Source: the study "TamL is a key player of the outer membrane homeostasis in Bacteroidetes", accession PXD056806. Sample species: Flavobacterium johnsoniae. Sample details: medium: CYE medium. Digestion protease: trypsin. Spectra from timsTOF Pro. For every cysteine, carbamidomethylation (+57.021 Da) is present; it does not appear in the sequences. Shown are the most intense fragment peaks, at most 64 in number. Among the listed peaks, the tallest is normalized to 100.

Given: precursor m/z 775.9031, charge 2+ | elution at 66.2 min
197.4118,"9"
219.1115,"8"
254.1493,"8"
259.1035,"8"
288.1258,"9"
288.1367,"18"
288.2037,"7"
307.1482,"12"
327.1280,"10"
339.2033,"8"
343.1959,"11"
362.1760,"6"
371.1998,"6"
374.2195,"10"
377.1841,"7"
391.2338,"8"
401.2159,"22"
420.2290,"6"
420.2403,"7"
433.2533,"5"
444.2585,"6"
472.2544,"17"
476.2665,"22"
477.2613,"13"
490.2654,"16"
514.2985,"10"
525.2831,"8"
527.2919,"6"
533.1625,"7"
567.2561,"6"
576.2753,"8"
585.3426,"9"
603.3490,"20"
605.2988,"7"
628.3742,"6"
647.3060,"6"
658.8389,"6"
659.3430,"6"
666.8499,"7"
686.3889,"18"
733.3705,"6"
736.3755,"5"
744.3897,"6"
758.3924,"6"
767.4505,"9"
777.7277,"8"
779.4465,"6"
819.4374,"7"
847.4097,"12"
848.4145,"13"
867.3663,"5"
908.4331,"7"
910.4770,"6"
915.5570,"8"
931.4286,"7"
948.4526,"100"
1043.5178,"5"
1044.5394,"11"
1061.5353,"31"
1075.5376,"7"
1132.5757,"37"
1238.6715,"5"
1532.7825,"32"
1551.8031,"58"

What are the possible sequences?
FASIALTNQEGMLR
Assignment confidence: 0.99

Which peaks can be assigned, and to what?
b2 (219.1115); b3-H2O (288.1367); y2 (288.2037); int ASIA (343.1959); b4-H2O (401.2159); b5-H2O (472.2544); y4 (476.2665); b5 (490.2654); b6-H2O (585.3426); b6 (603.3490); y5 (605.2988); y12++ (666.8499); b7-H2O (686.3889); y6 (733.3705); y7 (847.4097); y8-NH3 (931.4286); y8 (948.4526); y9-H2O (1043.5178); y9 (1061.5353); b10 (1075.5376); b11 (1132.5757)

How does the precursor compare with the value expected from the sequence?
Compared with the calculated m/z (775.9034), the error amounts to -0.4 ppm.